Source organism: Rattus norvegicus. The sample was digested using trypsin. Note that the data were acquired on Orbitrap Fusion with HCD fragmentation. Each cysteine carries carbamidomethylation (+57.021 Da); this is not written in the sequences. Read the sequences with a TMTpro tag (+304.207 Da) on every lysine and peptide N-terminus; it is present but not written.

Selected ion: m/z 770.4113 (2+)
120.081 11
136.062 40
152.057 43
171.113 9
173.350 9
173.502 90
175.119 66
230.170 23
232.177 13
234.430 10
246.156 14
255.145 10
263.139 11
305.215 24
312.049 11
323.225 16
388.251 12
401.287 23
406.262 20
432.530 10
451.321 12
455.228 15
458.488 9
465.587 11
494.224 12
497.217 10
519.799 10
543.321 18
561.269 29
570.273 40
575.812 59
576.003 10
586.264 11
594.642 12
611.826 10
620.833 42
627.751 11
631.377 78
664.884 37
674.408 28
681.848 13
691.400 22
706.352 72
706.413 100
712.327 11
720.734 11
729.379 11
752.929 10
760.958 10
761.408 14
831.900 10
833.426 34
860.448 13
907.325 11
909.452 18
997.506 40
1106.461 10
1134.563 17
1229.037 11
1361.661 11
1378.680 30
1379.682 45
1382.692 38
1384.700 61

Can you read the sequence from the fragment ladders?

The precursor ion (m/z 770.4113, charge 2+) has a neutral mass of 1538.808 Da.

y series | from C-terminus | start H2O + H+ (19.018):
y1 175.119: +156.101 = R
y3 401.287: +226.168 = possibly L/I + L/I
y5 631.377: +230.090 = maybe E + T, or M + V; order not shown
y7 860.448: +229.071 = maybe D + N; order not shown
y8 997.506: +137.058 = H
y9 1134.563: +137.057 = H
What remains between the final y ion and the whole peptide (MH+)? 405.25 = T with the terminal +304.21

b series from the N-terminal end, starting value H+ (1.007):
b1 406.262: +405.255 = T with the terminal +304.21
b2 543.321: +137.059 = H
b? 909.452: +366.131 = residues left unassigned

Combined: THH<gap 229.071><gap 230.090><gap 226.168>R. These steps give only the mass of each gap.

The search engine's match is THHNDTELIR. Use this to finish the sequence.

229.071 = ND (calculated 229.070)
230.090 = TE (calculated 230.090)
226.168 = LI (calculated 226.168)
The whole peptide comes to 1538.813 Da, against 1538.808 measured.

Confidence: 99%
Annotation: 631.377 = y5, 175.119 = y1, 570.273 = b7(2+), 997.506 = y8, 561.269 = b7-H2O(2+), 305.215 = intact tag, 401.287 = y3, 406.262 = b1, 543.321 = b2, 909.452 = b5, 1134.563 = y9, 455.228 = b5(2+), 761.408 = p-H2O(2+), 860.448 = y7, 729.379 = y6-NH3